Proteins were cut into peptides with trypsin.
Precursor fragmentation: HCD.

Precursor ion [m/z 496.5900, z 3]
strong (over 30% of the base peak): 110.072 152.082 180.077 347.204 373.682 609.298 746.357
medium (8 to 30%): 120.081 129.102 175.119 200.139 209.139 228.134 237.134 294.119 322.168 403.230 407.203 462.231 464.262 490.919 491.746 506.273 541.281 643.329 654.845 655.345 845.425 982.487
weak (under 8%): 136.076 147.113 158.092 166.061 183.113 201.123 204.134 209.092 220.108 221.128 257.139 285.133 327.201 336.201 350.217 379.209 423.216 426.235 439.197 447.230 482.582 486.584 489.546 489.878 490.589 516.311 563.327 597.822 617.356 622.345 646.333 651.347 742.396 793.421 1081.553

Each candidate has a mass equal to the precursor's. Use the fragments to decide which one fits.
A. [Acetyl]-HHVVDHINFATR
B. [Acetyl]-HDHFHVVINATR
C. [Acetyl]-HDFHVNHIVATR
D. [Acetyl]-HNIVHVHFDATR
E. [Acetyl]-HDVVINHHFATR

Select D ([Acetyl]-HNIVHVHFDATR). Match counts for b and y ions: 4 for A, 4 for B, 4 for C, 21 for D and 4 for E.

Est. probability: 0.99
Interpreted peaks: {"110.072": "imm. H", "746.357": "y6", "152.082": "a1", "180.077": "b1", "609.298": "y5", "373.682": "y6^2+", "347.204": "y3", "845.425": "y7", "237.134": "internal VH", "294.119": "b2", "655.345": "y11^2+ isotope", "462.231": "y4", "491.746": "y8^2+", "982.487": "y8", "407.203": "b3", "200.139": "internal NI-28", "654.845": "y11^2+", "506.273": "b4", "541.281": "y9^2+", "175.119": "y1", "228.134": "internal NI", "120.081": "imm. F", "464.262": "internal NIVH", "643.329": "b5", "209.139": "internal VH-28", "322.168": "b5^2+", "597.822": "y10^2+", "1081.553": "y9", "646.333": "y11-17^2+", "490.589": "prec-18^3+", "423.216": "y7^2+", "285.133": "internal HF", "327.201": "internal NIV", "379.209": "a3", "742.396": "b6", "350.217": "internal IVH", "336.201": "internal VHV", "158.092": "y1-17", "257.139": "internal HF-28"}